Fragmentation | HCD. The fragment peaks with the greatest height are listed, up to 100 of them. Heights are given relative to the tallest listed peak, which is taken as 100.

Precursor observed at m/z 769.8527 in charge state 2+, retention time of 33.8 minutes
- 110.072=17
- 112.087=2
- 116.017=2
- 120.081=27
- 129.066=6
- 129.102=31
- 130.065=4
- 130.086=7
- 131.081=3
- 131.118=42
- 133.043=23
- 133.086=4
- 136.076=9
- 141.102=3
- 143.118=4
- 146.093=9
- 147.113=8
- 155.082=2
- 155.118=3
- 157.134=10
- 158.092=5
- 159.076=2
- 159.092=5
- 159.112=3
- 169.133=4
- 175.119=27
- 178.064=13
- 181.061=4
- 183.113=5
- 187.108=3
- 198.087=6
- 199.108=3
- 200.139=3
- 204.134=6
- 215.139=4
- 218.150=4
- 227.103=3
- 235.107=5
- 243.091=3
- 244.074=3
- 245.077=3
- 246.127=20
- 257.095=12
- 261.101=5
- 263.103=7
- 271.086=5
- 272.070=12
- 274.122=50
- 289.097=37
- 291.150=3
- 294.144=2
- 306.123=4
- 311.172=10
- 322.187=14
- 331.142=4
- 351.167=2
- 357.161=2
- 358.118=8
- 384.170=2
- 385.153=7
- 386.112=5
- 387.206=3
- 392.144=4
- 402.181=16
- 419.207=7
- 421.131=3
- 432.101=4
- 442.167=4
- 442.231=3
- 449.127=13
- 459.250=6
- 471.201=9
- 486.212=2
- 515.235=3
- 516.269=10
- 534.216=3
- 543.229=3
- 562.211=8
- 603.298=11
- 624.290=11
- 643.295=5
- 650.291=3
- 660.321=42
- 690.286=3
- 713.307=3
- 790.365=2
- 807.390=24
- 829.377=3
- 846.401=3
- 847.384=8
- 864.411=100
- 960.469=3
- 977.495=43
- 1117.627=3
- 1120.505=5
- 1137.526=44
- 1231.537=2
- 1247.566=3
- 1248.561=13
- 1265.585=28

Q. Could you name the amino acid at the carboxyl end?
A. R (arginine).

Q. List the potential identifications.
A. LC[Carbamidomethyl]QC[Carbamidomethyl]LGFGSGHFR
Assignment confidence: 0.99

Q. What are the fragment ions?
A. 110.072 [immonium H] | 112.087 [immonium R-NH3] | 120.081 [immonium F] | 133.043 [immonium C(cam)] | 158.092 [y1-NH3] | 175.119 [y1] | 246.127 [a2] | 261.101 [int. C[Carbamidomethyl]Q-CO] | 274.122 [b2] | 289.097 [int. C[Carbamidomethyl]Q] | 322.187 [y2] | 331.142 [int. C[Carbamidomethyl]LG] | 384.170 [b3-H2O] | 385.153 [b3-NH3] | 402.181 [b3] | 449.127 [int. C[Carbamidomethyl]QC[Carbamidomethyl]] | 459.250 [y3] | 516.269 [y4] | 534.216 [a4] | 562.211 [b4] | 603.298 [y5] | 624.290 [y11-H2O(2+)] | 643.295 [y6-NH3] | 660.321 [y6] | 713.307 [y12(2+)] | 790.365 [y7-NH3] | 807.390 [y7] | 846.401 [y8-H2O] | 847.384 [y8-NH3] | 864.411 [y8] | 960.469 [y9-NH3] | 977.495 [y9] | 1120.505 [y10-NH3] | 1137.526 [y10] | 1247.566 [y11-H2O] | 1248.561 [y11-NH3] | 1265.585 [y11]

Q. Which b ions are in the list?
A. b2, b3 and b4.